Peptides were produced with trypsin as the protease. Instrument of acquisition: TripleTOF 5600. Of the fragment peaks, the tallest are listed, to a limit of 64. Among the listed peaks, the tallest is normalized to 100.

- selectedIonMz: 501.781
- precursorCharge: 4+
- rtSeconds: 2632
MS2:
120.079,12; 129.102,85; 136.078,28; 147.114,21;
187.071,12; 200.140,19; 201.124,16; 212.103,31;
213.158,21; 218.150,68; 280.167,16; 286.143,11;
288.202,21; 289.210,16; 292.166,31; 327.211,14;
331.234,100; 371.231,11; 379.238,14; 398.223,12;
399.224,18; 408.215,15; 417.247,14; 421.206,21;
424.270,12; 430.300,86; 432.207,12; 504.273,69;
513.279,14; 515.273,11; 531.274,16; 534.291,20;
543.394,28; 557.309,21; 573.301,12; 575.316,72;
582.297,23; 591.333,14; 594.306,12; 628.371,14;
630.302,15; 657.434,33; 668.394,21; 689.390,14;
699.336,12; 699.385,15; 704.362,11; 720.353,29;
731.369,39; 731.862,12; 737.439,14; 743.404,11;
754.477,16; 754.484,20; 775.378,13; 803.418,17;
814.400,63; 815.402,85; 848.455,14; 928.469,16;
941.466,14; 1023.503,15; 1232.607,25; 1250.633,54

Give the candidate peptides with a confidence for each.
YKELGEKLSDSPNIVIAK (99%)

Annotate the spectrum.
129.102 (y1-18); 136.078 (imm Y); 147.114 (y1); 187.071 (internal GE); 200.140 (y2-18); 201.124 (y2-17); 212.103 (internal PN); 218.150 (y2); 292.166 (b2); 331.234 (y3); 371.231 (internal KEL); 421.206 (b3); 430.300 (y4); 513.279 (y10-18^2); 534.291 (b4); 543.394 (y5); 573.301 (b5-18); 582.297 (b10^2); 657.434 (y6); 720.353 (b6); 731.369 (b13^2); 754.484 (y7); 848.455 (b7); 1232.607 (b11-18); 1250.633 (b11)

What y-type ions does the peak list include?
y1, y2, y3, y4, y5, y6 and y7.

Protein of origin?
Protein disulfide-isomerase (LOC109050698, A0A8C1IGN7), residues 421 to 438 (other genes whose proteins hold it: 9).